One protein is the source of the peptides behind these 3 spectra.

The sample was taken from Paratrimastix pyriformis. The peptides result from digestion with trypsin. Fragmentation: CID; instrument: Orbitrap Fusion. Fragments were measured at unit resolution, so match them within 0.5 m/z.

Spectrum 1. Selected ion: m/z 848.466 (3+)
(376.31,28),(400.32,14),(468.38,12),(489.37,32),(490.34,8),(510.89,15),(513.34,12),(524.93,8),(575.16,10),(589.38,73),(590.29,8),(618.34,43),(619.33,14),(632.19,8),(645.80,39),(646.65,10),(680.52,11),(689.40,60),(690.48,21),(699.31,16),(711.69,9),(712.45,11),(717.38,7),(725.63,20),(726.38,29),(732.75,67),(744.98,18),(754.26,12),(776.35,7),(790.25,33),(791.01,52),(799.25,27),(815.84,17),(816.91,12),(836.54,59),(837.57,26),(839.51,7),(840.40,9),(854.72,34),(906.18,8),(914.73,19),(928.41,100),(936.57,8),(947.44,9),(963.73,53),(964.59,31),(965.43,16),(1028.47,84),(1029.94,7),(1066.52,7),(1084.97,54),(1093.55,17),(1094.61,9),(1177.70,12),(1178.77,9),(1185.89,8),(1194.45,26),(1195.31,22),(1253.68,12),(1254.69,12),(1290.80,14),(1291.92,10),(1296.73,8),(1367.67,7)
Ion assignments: [(376.31, "y1"), (468.38, "b4^2"), (489.37, "y2"), (490.34, "y2 isotope"), (524.93, "b5^2"), (589.38, "b6^2"), (618.34, "y3"), (619.33, "y3 isotope"), (645.80, "b7^2"), (689.40, "y4"), (690.48, "y4 isotope"), (726.38, "b8^2"), (790.25, "b9^2"), (836.54, "y5"), (837.57, "y5 isotope"), (839.51, "y12-18^2"), (854.72, "b10^2"), (928.41, "y13^2 or b11^2"), (963.73, "b12^2"), (964.59, "y6"), (965.43, "y6 isotope"), (1028.47, "b13^2"), (1084.97, "b14^2"), (1093.55, "y7"), (1094.61, "y7 isotope"), (1177.70, "b6"), (1178.77, "b6 isotope"), (1253.68, "y8"), (1254.69, "y8 isotope"), (1290.80, "b7"), (1291.92, "b7 isotope")]
Proposed peptide: (tmt)-K(tmt)TC(cam)SLELC(cam)EQFAELK(tmt) (prob. 0.99)

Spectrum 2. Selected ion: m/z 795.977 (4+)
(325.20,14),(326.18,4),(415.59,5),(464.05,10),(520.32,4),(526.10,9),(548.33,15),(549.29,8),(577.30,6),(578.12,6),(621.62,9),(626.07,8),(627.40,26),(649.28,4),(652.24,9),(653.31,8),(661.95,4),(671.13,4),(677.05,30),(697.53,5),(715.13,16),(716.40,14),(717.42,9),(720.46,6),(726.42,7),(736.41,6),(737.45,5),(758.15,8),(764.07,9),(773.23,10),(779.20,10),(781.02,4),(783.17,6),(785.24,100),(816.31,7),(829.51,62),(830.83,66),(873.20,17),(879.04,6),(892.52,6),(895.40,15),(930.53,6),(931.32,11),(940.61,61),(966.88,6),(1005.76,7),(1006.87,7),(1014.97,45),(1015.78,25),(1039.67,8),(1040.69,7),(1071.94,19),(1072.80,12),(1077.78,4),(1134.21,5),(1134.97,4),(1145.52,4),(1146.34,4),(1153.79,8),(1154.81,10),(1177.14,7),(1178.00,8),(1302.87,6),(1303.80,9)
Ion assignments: [(325.20, "y5^2"), (464.05, "b6^2"), (548.33, "y4"), (626.07, "b9^2"), (649.28, "y5"), (652.24, "y12^2"), (677.05, "y17^3"), (715.13, "y18^3"), (716.40, "b4"), (736.41, "y6"), (785.24, "y20^3"), (829.51, "b5"), (830.83, "y13^2"), (892.52, "y8"), (895.40, "y14^2"), (931.32, "b13-18^2"), (1014.97, "y17^2"), (1039.67, "b7"), (1071.94, "y18^2"), (1153.79, "b8"), (1302.87, "y12"), (1303.80, "b10-18")]
Proposed peptide: (tmt)-YLPLLPINPAAEK(tmt)PSLLVGSTPLYR (prob. 0.99)

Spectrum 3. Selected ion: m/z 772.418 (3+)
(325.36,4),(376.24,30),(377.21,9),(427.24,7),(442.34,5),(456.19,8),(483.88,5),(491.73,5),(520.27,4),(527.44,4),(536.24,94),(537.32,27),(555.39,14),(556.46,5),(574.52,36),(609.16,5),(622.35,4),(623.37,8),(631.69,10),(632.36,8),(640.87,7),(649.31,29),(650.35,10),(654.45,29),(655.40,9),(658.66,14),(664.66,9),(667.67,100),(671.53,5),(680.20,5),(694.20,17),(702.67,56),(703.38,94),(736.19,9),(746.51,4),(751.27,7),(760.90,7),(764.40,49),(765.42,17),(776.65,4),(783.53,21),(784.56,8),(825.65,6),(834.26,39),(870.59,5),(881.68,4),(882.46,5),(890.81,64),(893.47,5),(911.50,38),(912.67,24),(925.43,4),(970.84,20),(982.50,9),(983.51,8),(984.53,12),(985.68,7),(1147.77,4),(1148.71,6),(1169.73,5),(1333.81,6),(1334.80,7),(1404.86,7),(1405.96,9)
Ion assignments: [(325.36, "y3^2"), (376.24, "y1"), (377.21, "y1 isotope"), (442.34, "b2"), (456.19, "y5^2"), (491.73, "y6^2"), (536.24, "y2"), (555.39, "b3"), (556.46, "b3 isotope"), (574.52, "b8^2"), (631.69, "b9^2"), (649.31, "y3"), (650.35, "y3 isotope"), (654.45, "b4"), (655.40, "b4 isotope"), (667.67, "b10^2"), (702.67, "b11^2"), (764.40, "y4"), (765.42, "y4 isotope"), (783.53, "b5"), (784.56, "b5 isotope"), (834.26, "b13^2"), (870.59, "b6"), (890.81, "b14^2"), (893.47, "y5-18"), (911.50, "y5"), (912.67, "y5 isotope"), (970.84, "b15^2"), (982.50, "y6"), (983.51, "y6 isotope"), (984.53, "b7"), (985.68, "b7 isotope"), (1147.77, "b8"), (1333.81, "b10"), (1404.86, "b11")]
Proposed peptide: (tmt)-VLLVESNYDAAFDLC(cam)K(tmt) (prob. 0.99)

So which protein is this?
Threonine synthase (PAPYR_2661, A0ABQ8UNS8).

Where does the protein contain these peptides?
YLPLLPINPAAEKPSLLVGSTPLYR (59-83), VLLVESNYDAAFDLCK (178-193), KTCSLELCEQFAELK (217-231).

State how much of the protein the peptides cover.
The covered part amounts to 56 of 444 residues (13%).